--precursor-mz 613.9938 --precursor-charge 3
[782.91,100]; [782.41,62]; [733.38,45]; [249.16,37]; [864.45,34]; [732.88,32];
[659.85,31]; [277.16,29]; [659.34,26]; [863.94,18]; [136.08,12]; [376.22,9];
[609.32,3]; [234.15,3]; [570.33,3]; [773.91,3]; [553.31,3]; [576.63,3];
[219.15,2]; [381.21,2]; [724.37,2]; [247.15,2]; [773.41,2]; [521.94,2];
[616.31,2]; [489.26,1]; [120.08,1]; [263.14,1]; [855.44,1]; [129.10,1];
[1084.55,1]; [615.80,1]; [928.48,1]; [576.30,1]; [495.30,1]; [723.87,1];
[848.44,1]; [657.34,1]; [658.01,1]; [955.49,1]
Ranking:
* IYVFPDRPKDEVFSK - secure, 99%
Mods: none
Molecular formula: C87H130N20O24
Mass error: +1.6 ppm
From protein: Signal transducer and activator of transcription 5A (STAT5A, P42229)
Taxon: Homo sapiens
Measured neutral mass: 1838.960 Da
Order taken from the database: P5-D6, R7-D10, E11-V12, S14-K15
Peak assignments: 234.15 is y2; 381.21 is y3; 609.32 is y5; 553.31 is y9^2; 659.34 is y11^2; 732.88 is y12^2; 782.41 is y13^2; 521.94 is y13^3; 863.94 is y14^2; 576.30 is y14^3; 277.16 is b2; 376.22 is b3; 129.10 is y1-H2O; 723.87 is y12-H2O^2; 724.37 is y12-NH3^2; 773.41 is y13-H2O^2; 249.16 is a2; 219.15 is int VF-CO; 247.15 is int VF; 263.14 is int YV; 120.08 is F immonium; 136.08 is Y immonium; 576.63 is y14^3 M+1; 659.85 is y11^2 M+1; 733.38 is y12^2 M+1; 773.91 is y13-H2O^2 M+1; 782.91 is y13^2 M+1; 864.45 is y14^2 M+1

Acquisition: Sample from Homo sapiens. Dissociation method: HCD.